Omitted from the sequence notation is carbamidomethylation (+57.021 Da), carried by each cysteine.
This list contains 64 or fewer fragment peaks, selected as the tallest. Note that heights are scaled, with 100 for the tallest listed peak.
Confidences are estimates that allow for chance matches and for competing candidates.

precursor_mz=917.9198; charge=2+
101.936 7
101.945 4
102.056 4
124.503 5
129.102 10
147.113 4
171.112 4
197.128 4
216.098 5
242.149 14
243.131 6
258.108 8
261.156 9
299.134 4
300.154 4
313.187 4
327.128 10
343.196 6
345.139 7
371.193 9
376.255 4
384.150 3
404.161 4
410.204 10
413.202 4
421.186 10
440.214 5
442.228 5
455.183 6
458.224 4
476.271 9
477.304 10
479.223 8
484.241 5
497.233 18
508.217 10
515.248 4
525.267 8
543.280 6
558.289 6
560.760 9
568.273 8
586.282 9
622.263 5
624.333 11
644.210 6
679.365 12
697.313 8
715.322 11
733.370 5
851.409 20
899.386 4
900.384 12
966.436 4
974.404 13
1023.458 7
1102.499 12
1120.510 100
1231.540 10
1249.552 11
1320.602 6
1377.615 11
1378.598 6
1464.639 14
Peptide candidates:
- AGLESGAEPGDGDSDTTKK (prob. 99%)
Modifications: none
Elemental formula: C73H119N21O34
Calculated mass: 1833.8228 Da
Precursor mass error: +1.2 ppm
Explained intensity: 67%
Cleavages seen: 13 of 18
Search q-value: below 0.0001
Protein match: H/ACA ribonucleoprotein complex subunit DKC1 (DKC1, O60832)
Protein positions: 481-499
Taxon: Homo sapiens
Fragment annotation:
101.936 7 none
101.945 4 none
102.056 4 immonium E
124.503 5 none
129.102 10 y1-H2O
147.113 4 y1
171.112 4 int. GL
197.128 4 none
216.098 5 int. SGA
242.149 14 b3
243.131 6 none
258.108 8 int. GAE
261.156 9 none
299.134 4 none
300.154 4 int. GLE
313.187 4 none
327.128 10 int. PGDG
343.196 6 a4
345.139 7 int. ESGA
371.193 9 b4
376.255 4 y3
384.150 3 none
404.161 4 none
410.204 10 none
413.202 4 none
421.186 10 none
440.214 5 b5-H2O
442.228 5 none
455.183 6 none
458.224 4 b5
476.271 9 none
477.304 10 y4
479.223 8 none
484.241 5 none
497.233 18 b6-H2O
508.217 10 none
515.248 4 b6
525.267 8 none
543.280 6 none
558.289 6 a7
560.760 9 y11²⁺
568.273 8 b7-H2O
586.282 9 b7
622.263 5 none
624.333 11 none
644.210 6 none
679.365 12 y6
697.313 8 b8-H2O
715.322 11 b8
733.370 5 none
851.409 20 y8
899.386 4 none
900.384 12 none
966.436 4 y9
974.404 13 none
1023.458 7 y10
1102.499 12 y11-H2O
1120.510 100 y11
1231.540 10 y12-H2O
1249.552 11 y12
1320.602 6 y13
1377.615 11 y14
1378.598 6 none
1464.639 14 y15

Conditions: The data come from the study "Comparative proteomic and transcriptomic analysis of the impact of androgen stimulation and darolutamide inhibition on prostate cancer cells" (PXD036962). Organism(s): Homo sapiens. Sample details: strain: VCaP; material: prostate cancer cell line. The digest was prepared with trypsin. Instrument: Q Exactive Plus (fragmentation by HCD).